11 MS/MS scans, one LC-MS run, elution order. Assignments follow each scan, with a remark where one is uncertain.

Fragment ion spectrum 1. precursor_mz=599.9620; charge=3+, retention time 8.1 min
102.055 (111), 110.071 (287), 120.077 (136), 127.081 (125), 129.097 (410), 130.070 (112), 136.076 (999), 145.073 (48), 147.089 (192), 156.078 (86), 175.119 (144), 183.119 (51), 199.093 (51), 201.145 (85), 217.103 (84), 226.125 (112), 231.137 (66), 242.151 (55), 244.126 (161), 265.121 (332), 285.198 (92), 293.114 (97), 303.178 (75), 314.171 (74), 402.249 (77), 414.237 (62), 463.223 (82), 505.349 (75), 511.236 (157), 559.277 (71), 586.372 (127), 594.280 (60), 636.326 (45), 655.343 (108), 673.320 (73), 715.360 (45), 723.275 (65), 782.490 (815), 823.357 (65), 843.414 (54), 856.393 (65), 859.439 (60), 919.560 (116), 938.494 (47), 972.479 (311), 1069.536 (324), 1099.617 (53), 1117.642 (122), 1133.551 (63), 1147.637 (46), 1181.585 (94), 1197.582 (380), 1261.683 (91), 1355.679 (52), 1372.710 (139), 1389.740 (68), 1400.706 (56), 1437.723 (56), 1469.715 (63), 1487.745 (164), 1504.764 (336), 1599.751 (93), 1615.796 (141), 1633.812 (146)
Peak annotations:
175.119: y1
303.178: y3
402.249: y4
586.372: y6
782.490: y8
919.560: y9
1147.637: y11
1261.683: y12
1389.740: y13
1504.764: y14
1633.812: y15
293.114: b2
1372.710: y13-NH3
1487.745: y14-NH3
1615.796: y15-H2O
265.121: a2
102.055: Imm-E
110.071: Imm-H
136.076: Imm-Y
Putative peptide: YEDQNNNHPVAIVGAR as its M+1 isotope
P(correct): 99%
Modified residues: none
Elemental formula: C76H117N25O26
Calculated monoisotopic mass: 1795.8602 Da
Backbone bonds with an ion: 11 of 15
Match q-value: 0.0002
Observed mass: 1796.864 Da (M+1 peak)

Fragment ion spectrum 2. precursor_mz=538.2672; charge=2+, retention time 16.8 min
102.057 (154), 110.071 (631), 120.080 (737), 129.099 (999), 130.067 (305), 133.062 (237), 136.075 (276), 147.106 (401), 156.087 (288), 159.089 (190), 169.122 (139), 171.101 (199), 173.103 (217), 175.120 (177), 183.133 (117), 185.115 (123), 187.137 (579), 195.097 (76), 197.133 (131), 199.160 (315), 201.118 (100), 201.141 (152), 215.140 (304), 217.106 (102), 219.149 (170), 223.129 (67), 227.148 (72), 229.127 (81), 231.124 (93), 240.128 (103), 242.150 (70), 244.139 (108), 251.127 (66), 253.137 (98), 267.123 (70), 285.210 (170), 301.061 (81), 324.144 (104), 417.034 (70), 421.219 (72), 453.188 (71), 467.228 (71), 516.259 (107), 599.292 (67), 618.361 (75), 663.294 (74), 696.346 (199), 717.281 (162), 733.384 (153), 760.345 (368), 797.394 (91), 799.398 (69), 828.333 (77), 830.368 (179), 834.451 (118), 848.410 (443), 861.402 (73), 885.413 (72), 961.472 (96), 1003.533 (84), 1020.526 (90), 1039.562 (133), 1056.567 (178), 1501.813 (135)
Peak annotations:
516.259: y5
663.294: y6
760.345: y7
861.402: y8
215.140: b2
696.346: y7-CH4SO
797.394: y8-CH4SO
599.292: b6-H2O
110.071: Imm-H
120.080: Imm-F
Putative peptide: TITPM[Oxidation]GGFVH
P(correct): 65%
Observed mass: 1074.520 Da

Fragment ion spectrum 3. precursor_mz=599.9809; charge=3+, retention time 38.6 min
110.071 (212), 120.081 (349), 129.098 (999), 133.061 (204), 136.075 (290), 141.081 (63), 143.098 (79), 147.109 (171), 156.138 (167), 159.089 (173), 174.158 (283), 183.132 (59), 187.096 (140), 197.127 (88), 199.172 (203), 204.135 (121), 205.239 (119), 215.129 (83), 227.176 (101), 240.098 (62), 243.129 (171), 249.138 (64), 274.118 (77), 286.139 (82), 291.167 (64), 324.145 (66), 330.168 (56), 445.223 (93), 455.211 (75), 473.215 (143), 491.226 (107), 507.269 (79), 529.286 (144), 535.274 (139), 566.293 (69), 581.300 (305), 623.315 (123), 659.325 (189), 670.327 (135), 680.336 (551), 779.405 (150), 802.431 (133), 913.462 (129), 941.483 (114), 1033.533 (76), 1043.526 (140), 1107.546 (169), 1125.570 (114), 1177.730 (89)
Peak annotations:
204.135: y2
291.167: y3
566.293: y6
623.315: y7
680.336: y8
779.405: y9
227.176: b2
286.139: int. VDA
120.081: Imm-F
136.075: Imm-Y
Putative peptide: IIVDAYGGASAVGGGAFSGK as its M+1 isotope
P(correct): 90%
Modified residues: none
Elemental formula: C80H125N21O26
Calculated monoisotopic mass: 1795.9105 Da
Backbone bonds with an ion: 7 of 19
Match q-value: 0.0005
Observed mass: 1796.921 Da (M+1 peak)

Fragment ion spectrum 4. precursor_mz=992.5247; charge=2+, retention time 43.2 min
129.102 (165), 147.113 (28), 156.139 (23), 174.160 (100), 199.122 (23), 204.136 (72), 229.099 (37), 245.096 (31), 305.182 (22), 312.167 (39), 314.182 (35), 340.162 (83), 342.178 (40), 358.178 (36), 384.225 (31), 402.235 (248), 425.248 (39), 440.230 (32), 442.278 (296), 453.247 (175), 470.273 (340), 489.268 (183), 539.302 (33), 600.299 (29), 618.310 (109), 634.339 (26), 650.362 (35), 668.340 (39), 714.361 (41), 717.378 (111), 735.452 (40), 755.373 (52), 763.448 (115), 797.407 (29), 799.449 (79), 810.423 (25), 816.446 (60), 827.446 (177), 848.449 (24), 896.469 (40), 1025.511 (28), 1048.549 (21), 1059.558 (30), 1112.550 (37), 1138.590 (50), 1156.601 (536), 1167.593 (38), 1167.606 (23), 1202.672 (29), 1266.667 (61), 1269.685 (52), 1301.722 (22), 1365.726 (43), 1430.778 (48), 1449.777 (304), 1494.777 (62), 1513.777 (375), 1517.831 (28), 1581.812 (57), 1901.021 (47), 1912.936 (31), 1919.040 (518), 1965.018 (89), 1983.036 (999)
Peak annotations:
147.113: y1
204.136: y2
305.182: y3
402.235: y4
489.268: y5
618.310: y6
717.378: y7
816.446: y8
1059.558: y10
1156.601: y11
1269.685: y12
1513.777: y14
470.273: b5
714.361: b7
827.446: b8
1167.593: b11
1266.667: b12
1365.726: b13
1494.777: b14
1581.812: b15
129.102: y1-H2O
384.225: y4-H2O
600.299: y6-H2O
1138.590: y11-H2O
1449.777: y14-CH4SO
340.162: b4-NH3
453.247: b5-NH3
650.362: b7-CH4SO
763.448: b8-CH4SO
810.423: b8-NH3
1202.672: b12-CH4SO
1430.778: b14-CH4SO
442.278: a5
799.449: a8
1983.036: parent
245.096: int. PM[Oxidation]
342.178: int. GGNI
358.178: int. IPM[Oxidation]
440.230: int. PGWV
539.302: int. PGWVV
668.340: int. PGWVVE
Putative peptide: KGGNIPM[Oxidation]IPGWVVESPTGK as its M+1 isotope
P(correct): 80%
Competing matches: KGGNIP[Oxidation]MIPGWVVESPTGK as its M+1 isotope 15%
Too few site-determining ions to place the modification firmly.
Observed mass: 1983.035 Da (M+1 peak)

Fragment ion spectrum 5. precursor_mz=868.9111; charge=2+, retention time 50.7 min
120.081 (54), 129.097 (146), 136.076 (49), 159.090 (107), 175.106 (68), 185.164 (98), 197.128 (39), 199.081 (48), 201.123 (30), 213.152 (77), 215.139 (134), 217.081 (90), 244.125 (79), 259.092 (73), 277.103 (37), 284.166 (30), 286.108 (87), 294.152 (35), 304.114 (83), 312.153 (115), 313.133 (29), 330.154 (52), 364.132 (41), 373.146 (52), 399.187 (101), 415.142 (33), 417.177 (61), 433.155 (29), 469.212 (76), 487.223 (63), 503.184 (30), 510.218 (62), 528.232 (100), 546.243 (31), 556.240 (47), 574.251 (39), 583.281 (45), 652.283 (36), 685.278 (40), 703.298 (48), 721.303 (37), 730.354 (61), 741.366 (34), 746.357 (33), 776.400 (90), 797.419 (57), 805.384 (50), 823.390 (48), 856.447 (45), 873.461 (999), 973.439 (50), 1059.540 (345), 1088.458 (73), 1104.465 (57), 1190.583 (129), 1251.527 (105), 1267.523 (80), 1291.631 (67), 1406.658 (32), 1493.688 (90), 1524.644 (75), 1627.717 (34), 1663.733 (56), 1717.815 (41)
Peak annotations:
873.461: y8
1059.540: y9
1190.583: y10
1291.631: y11
1406.658: y12
1493.688: y13
546.243: b5
312.153: b3-H2O
528.232: b5-H2O
215.139: a2
201.123: int. IS
217.081: int. DT
304.114: int. SDT
159.090: Imm-W
Putative peptide: EISDTMWPGQAMTLR as its M+1 isotope
P(correct): 99%
Modified residues: none
Elemental formula: C74H118N20O24S2
Calculated monoisotopic mass: 1734.8069 Da
Backbone bonds with an ion: 6 of 14
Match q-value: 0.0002
Observed mass: 1735.808 Da (M+1 peak)

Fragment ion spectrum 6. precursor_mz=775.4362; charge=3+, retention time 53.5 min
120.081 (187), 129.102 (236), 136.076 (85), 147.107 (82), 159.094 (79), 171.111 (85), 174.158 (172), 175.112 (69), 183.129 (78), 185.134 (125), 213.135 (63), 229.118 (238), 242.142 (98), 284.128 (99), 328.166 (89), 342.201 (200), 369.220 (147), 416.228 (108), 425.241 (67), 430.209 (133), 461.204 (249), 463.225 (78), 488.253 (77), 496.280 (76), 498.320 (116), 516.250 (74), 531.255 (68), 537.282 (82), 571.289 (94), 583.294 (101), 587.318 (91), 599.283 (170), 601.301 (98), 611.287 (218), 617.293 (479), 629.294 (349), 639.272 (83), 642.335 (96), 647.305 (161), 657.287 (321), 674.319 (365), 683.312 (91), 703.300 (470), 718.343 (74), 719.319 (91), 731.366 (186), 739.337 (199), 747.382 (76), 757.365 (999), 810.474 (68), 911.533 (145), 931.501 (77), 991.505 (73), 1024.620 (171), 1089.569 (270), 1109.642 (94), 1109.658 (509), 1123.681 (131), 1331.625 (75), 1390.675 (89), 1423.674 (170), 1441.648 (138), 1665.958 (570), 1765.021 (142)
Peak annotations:
369.220: y3
810.474: y7
911.533: y8
1024.620: y9
1123.681: y10
1665.958: y16
1765.021: y17
284.128: b3-H2O
Putative peptide: Q[Deamidated]ATASVVPSASSLVITALKEPPR as its M+1 isotope
P(correct): 65%
Competing matches: QATASVVPSASSLVITALKEPPR as its M+2 isotope 10%
Either deamidation, or the instrument picked a heavier isotope.
Observed mass: 2323.287 Da (M+1 peak)

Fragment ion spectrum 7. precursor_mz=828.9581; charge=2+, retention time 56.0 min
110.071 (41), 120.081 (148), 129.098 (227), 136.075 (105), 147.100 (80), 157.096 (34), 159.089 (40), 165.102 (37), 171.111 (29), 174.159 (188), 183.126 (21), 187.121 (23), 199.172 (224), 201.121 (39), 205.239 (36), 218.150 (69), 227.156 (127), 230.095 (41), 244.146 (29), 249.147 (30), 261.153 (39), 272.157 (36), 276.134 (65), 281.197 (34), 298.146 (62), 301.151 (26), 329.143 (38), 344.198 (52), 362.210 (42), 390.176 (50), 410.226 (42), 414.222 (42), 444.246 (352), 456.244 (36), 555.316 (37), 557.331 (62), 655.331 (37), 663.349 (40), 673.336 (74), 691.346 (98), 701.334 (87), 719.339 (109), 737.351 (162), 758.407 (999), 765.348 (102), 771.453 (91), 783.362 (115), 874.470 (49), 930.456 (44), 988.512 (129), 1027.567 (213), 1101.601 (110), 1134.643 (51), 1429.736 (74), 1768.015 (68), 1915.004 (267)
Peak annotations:
218.150: y2
444.246: y4
557.331: y5
874.470: y8
988.512: y9
1101.601: y10
1429.736: y14
456.244: b5
555.316: b6
201.121: y2-NH3
Putative peptide: LLGGDVINMSVIPEAK as its M+1 isotope
P(correct): 99%
Modified residues: none
Elemental formula: C73H126N18O23S
Calculated monoisotopic mass: 1654.8964 Da
Backbone bonds with an ion: 8 of 15
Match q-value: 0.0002
Observed mass: 1655.902 Da (M+1 peak)

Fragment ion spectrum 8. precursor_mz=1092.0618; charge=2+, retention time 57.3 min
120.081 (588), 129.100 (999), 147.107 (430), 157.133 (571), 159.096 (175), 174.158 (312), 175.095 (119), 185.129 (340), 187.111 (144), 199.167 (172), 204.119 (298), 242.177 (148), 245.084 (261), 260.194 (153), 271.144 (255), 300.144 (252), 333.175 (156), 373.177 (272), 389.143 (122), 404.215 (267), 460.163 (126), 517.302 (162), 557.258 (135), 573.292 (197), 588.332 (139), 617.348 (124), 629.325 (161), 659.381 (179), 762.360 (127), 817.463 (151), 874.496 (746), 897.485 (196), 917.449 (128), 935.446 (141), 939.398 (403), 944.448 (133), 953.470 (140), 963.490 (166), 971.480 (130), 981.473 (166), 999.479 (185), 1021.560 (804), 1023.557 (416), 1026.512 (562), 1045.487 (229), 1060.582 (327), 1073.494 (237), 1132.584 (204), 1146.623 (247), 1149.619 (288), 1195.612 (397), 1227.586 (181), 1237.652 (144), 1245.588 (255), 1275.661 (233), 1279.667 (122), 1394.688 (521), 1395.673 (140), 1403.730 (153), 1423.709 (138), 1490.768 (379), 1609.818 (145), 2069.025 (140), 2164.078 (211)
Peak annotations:
333.175: y3
404.215: y4
517.302: y5
588.332: y6
659.381: y7
1237.652: y13
1423.709: y15
629.325: b6
187.111: y2-NH3
1073.494: b11-NH3
120.081: Imm-F
Putative peptide: IKDTNGAGDAFAGGFVAALAEGK as its M+3 isotope
P(correct): 85%
Modified residues: none
Elemental formula: C96H150N26O32
Calculated monoisotopic mass: 2179.0909 Da
Backbone bonds with an ion: 8 of 22
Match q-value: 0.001
Observed mass: 2182.109 Da (M+3 peak)

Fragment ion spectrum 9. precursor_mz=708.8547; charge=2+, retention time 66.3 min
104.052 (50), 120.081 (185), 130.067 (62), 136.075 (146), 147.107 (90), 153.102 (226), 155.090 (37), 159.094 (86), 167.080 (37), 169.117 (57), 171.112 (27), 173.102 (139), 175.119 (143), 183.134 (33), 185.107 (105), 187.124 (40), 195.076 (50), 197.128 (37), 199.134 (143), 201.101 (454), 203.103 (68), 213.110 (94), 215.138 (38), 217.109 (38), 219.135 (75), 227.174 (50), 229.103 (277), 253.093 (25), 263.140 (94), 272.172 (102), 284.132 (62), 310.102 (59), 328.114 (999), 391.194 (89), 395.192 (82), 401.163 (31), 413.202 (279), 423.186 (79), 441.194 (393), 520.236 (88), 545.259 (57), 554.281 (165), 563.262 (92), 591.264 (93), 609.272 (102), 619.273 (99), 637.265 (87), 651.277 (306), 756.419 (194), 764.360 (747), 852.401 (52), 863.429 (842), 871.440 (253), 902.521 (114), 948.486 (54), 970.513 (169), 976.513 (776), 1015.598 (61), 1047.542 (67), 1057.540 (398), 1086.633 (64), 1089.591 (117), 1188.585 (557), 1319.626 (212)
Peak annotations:
175.119: y1
391.194: y3
520.236: y4
651.277: y5
764.360: y6
863.429: y7
976.513: y8
1089.591: y9
328.114: b3
441.194: b4
554.281: b5
195.076: b2-H2O
310.102: b3-H2O
423.186: b4-H2O
413.202: a4
227.174: int. IL
104.052: Imm-M
Putative peptide: [Delta:H(2)C(2)]-EGDILVLMESER
P(correct): 90%
Modified residues: an acetaldehyde adduct on the N-terminus
Calculated monoisotopic mass: 1415.6966 Da
Precursor error: -1.3 ppm
Backbone bonds with an ion: 8 of 11
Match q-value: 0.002
Observed mass: 1415.695 Da

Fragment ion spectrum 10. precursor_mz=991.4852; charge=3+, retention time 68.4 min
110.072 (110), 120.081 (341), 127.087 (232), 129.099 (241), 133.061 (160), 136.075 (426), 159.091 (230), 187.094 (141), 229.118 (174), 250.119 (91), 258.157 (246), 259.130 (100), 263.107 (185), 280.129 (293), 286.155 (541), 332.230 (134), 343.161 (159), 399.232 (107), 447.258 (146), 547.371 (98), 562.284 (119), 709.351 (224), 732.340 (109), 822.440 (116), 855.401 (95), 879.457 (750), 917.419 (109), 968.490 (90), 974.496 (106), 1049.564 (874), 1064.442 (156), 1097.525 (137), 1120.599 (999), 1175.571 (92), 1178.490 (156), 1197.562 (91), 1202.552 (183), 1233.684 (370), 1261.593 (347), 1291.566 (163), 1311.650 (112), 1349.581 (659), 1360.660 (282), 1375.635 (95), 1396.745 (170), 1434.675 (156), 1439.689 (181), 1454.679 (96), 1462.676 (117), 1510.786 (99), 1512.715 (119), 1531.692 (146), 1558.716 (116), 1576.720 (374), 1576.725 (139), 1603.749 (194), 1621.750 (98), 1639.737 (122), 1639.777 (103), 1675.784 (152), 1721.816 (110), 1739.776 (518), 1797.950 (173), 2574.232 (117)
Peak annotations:
332.230: y3
447.258: y4
562.284: y5
709.351: y6
822.440: y7
879.457: y8
1049.564: y10
1120.599: y11
1233.684: y12
1396.745: y13
1510.786: y14
2574.232: y23
286.155: b2
1202.552: b10
1349.581: b11
1462.676: b12
1576.720: b13
1739.776: b14
1512.715: b13-CH4SO
1558.716: b13-H2O
1675.784: b14-CH4SO
1197.562: b21-NH3++
258.157: a2
1434.675: a12
110.072: Imm-H
120.081: Imm-F
136.075: Imm-Y
159.091: Imm-W
Putative peptide: VWLSFTHDTDM[Oxidation]INYLAGIGLFDN[Deamidated]GKK
P(correct): 95%
Modified residues: oxidation on M11 and deamidation on N23
Elemental formula: C136H202N32O41S
Calculated monoisotopic mass: 2971.4426 Da
Precursor error: -3.0 ppm
Backbone bonds with an ion: 15 of 25
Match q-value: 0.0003
Observed mass: 2971.434 Da

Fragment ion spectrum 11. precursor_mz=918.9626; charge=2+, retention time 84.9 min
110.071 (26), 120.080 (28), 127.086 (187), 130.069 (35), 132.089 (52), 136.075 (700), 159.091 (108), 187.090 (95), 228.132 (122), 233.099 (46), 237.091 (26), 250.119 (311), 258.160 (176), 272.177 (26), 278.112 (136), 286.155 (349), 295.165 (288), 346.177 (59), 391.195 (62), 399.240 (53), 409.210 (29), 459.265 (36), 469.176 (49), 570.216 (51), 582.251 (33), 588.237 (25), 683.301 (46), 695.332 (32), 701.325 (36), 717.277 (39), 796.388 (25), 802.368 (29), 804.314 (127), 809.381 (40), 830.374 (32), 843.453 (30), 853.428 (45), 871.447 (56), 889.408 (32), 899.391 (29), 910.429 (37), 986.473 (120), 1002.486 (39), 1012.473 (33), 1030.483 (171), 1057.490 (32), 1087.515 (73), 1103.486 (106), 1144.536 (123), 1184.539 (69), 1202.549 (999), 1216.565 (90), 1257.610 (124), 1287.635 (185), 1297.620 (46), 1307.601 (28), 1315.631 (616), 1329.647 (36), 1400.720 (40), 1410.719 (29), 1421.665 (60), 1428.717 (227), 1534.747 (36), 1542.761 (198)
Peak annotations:
295.165: y2
409.210: y3
286.155: b2
399.240: b3
871.447: b7
986.473: b8
1087.515: b9
1202.549: b10
1315.631: b11
1428.717: b12
1542.761: b13
391.195: y3-H2O
1421.665: y12-NH3
1534.747: y13-NH3
1184.539: b10-H2O
1297.620: b11-H2O
1410.719: b12-H2O
258.160: a2
843.453: a7
1287.635: a11
1400.720: a12
228.132: int. LN
250.119: int. NY-CO
278.112: int. NY
110.071: Imm-H
120.080: Imm-F
136.075: Imm-Y
159.091: Imm-W
Putative peptide: VWLSFTHDTDILNYL
P(correct): 85%
Competing matches: VWLSFTHDTDIINYL 15%
The sequence fits with Ile and with Leu.
Modified residues: none
Elemental formula: C87H125N19O25
Calculated monoisotopic mass: 1835.9094 Da
Precursor error: +0.7 ppm
Backbone bonds with an ion: 9 of 14
Observed mass: 1835.911 Da

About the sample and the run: The protease here was trypsin.